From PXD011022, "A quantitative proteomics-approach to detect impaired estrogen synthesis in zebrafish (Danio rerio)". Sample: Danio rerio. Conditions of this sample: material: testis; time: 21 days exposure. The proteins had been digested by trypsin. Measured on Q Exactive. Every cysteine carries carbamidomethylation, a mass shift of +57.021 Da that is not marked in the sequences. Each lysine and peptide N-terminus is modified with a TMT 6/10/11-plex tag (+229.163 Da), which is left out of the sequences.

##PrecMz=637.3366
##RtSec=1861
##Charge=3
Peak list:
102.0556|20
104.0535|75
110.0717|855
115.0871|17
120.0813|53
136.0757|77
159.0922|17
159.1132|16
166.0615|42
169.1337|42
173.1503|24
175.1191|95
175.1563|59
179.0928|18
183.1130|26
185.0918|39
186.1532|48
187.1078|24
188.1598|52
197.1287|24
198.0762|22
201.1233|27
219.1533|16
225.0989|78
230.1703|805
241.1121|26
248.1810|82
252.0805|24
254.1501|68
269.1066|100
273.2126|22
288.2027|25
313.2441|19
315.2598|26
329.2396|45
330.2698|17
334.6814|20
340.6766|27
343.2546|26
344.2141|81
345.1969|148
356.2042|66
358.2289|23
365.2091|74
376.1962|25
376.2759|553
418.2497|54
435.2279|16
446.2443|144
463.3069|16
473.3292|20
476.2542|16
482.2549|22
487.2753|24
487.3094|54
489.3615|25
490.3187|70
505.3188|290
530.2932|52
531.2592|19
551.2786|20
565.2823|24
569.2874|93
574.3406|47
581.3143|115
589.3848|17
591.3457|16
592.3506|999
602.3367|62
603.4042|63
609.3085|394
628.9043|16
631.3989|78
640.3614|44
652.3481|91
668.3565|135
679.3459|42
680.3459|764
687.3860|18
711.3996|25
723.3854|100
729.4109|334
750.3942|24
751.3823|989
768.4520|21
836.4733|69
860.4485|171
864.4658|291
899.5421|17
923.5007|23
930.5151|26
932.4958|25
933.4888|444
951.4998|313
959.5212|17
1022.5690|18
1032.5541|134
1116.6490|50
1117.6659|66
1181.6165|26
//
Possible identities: {"N[Deamidated]TYAALSVMHSEK": 0.99}
Chemical formula: C78[13C]8H138N18[15N]2O26S
Explained intensity: 80%
Bond coverage: 12 of 12
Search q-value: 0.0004
Labelled peaks: y1 376.2759 | y2 505.3188 | y3 592.3506 | y4 729.4109 | y4(2+) 365.2091 | y5 860.4485 | y6 959.5212 | b1 345.1969 | b2 446.2443 | b3 609.3085 | b4 680.3459 | b5 751.3823 | b6 864.4658 | b7 951.4998 | b9 1181.6165 | y2-H2O 487.3094 | y3-H2O 574.3406 | y4-H2O 711.3996 | y4-H2O(2+) 356.2042 | b7-H2O 933.4888 | b8-H2O 1032.5541 | a2 418.2497 | a3 581.3143 | a4 652.3481 | a5 723.3854 | a6 836.4733 | a7 923.5007 | int SV-CO 159.1132 | int LS-H2O 183.1130 | int SV 187.1078 | int LS 201.1233 | int HS 225.0989 | int MH-CO 241.1121 | int MH 269.1066 | imm. E 102.0556 | imm. M 104.0535 | imm. H 110.0717 | imm. Y 136.0757 | intact tag 230.1703